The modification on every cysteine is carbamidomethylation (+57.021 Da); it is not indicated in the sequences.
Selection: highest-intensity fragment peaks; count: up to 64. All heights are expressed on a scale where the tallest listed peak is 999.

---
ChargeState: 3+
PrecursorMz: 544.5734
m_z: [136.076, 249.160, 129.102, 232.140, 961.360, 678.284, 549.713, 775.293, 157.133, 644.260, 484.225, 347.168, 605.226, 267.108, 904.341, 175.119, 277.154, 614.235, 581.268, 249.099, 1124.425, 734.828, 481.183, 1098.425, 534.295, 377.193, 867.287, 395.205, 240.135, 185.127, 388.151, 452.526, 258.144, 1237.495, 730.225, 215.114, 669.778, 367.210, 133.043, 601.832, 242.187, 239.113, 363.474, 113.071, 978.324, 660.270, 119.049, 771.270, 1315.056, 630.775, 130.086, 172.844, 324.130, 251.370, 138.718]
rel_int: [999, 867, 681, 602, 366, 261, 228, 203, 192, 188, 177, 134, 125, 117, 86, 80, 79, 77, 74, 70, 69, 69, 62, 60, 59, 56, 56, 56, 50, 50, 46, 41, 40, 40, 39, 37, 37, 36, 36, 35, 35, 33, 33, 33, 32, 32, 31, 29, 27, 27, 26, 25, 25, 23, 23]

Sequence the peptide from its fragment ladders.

The precursor at m/z 544.5734 with charge 3+ has a neutral mass of 1630.698 Da.

y series (read from the C-terminus; start 19.018, water plus a proton):
y1 175.119: +156.101 = R
y2 232.140: +57.021 = G
y3 347.168: +115.028 = D
y4 484.225: +137.057 = H
y5 644.260: +160.035 = C(+57.02)
y6 775.293: +131.033 = M
y7 904.341: +129.048 = E
y8 961.360: +57.019 = G
y9 1098.425: +137.065 = H
The last y ion falls 533.28 short of MH+, which corresponds to a stretch that the mass alone does not identify

b series, read from the N-terminus, starting from a proton (1.007):
b2 277.154: +276.147 = a gap that may be L/I + Y (this step gives no order)
b4 534.295: +257.141 = a gap that may be E + K, or R + T (this step gives no order)

The steps fix <gap 276.147><gap 257.141>HGEMCHDGR, where a mass stands for residues that they leave open.

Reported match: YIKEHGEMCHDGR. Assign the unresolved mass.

276.147 = YI (calculated 276.147)
257.141 = KE (calculated 257.138)
Its calculated mass is 1630.698 Da, and the precursor gives 1630.698.

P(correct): 99%
Peaks accounted for: immonium C(cam) at 133.043, immonium Y at 136.076, y_1 at 175.119, y_2-NH3 at 215.114, y_2 at 232.140, EH-CO internal at 239.113, KE-H2O internal at 240.135, IK internal at 242.187, EH-H2O internal at 249.099, a_2 at 249.160, KE internal at 258.144, EH internal at 267.108, b_2 at 277.154, EHG internal at 324.130, y_3 at 347.168, KEH-H2O internal at 377.193, y_6(2+) at 388.151, KEH internal at 395.205, y_11(3+) at 452.526, y_8(2+) at 481.183, y_4 at 484.225, b_4 at 534.295, y_9(2+) at 549.713, y_10-H2O(2+) at 605.226, y_10(2+) at 614.235, y_5 at 644.260, y_11-NH3(2+) at 669.778, y_11(2+) at 678.284, y_12(2+) at 734.828, y_6 at 775.293, y_7 at 904.341, y_8 at 961.360, y_9 at 1098.425